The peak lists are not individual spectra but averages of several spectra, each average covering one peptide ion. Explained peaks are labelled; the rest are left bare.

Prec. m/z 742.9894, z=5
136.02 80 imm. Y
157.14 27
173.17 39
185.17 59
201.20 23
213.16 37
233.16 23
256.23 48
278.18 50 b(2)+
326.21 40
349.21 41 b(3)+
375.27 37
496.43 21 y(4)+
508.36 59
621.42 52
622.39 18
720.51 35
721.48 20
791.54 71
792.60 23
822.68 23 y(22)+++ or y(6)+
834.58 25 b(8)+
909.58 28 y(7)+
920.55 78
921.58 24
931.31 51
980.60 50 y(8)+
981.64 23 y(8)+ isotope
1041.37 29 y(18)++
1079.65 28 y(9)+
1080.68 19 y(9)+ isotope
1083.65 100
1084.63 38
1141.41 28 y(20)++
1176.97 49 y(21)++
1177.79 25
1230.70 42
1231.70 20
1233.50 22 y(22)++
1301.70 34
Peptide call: YNAALSLTSPDLIASLHLNNHGDTLVASYYHLVK
P(correct): 90%
Theoretical neutral mass: 3709.9104 Da | Taxon: Zea mays | Stretches of unproven order: Y1-N2, A4-T8, S9-L12, S15-L16, H17-L25, S28-Y30, H31-K34

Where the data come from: Sampled organism(s): Zea mays. Precursors were fragmented using HCD. Fragment masses are of low resolution, good to about 0.5 m/z.